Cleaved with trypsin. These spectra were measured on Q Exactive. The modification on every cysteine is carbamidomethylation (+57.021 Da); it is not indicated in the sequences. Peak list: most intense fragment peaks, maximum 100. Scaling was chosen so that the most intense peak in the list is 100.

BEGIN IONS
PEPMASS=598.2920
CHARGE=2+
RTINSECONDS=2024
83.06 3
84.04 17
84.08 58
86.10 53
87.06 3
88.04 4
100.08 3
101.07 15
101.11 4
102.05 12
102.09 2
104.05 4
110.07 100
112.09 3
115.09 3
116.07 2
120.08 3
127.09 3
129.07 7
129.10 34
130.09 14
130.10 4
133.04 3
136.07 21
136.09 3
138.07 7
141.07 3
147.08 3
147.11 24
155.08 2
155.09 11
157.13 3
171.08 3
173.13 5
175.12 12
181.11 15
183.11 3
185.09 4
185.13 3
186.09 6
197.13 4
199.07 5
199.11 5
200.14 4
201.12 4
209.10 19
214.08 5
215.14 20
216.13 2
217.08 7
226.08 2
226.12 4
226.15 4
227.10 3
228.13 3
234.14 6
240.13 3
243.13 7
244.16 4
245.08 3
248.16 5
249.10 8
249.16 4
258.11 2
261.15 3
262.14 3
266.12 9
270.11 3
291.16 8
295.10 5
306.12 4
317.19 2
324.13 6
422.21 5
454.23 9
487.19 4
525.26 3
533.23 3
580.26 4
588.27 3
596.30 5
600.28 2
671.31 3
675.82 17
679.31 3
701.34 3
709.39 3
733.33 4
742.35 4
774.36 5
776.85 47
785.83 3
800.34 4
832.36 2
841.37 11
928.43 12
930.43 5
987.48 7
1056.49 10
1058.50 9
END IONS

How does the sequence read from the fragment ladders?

The precursor's neutral mass is 1194.569 Da, given m/z 598.2920 and charge 2+.

From the C-terminus, the y series, with water plus one proton (19.018) as its origin:
y1 147.11: +128.09 = K
y2 234.14: +87.03 = S
y3 291.16: +57.02 = G
y4 454.23: +163.07 = Y
y5 525.26: +71.03 = A
y6 596.30: +71.04 = A
y7 709.39: +113.09 = L/I
y9 987.48: +278.09 = a gap that fits D + Y, or F + M, or M + M(+15.99) (order open)
y10 1058.50: +71.02 = A
Delta (MH+ - last y): 137.08 = H

From a start of one proton (1.007), the b ions read from the N-terminal end:
b2 209.10: +208.09 = a gap that fits A + H (order open)
b3 324.13: +115.03 = D
b4 487.19: +163.06 = Y
b5 600.28: +113.09 = L/I
b6 671.31: +71.03 = A
b7 742.35: +71.04 = A

Record: peptide HADYIAAYGSK, matched; mass 1194.567 Da, calculated. Caveat: nothing in these steps tells L from I.

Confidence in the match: 99%
Ions assigned: 84.08 [immonium K-NH3], 86.10 [immonium L/I], 88.04 [immonium D], 101.11 [immonium K], 110.07 [immonium H], 129.10 [y1-H2O], 130.09 [y1-NH3], 136.07 [immonium Y], 147.11 [y1], 181.11 [a2], 209.10 [b2], 216.13 [y2-H2O], 234.14 [y2], 291.16 [y3], 306.12 [b3-H2O], 324.13 [b3], 454.23 [y4], 487.19 [b4], 525.26 [y5], 596.30 [y6], 600.28 [b5], 671.31 [b6], 709.39 [y7], 742.35 [b7], 987.48 [y9], 1058.50 [y10]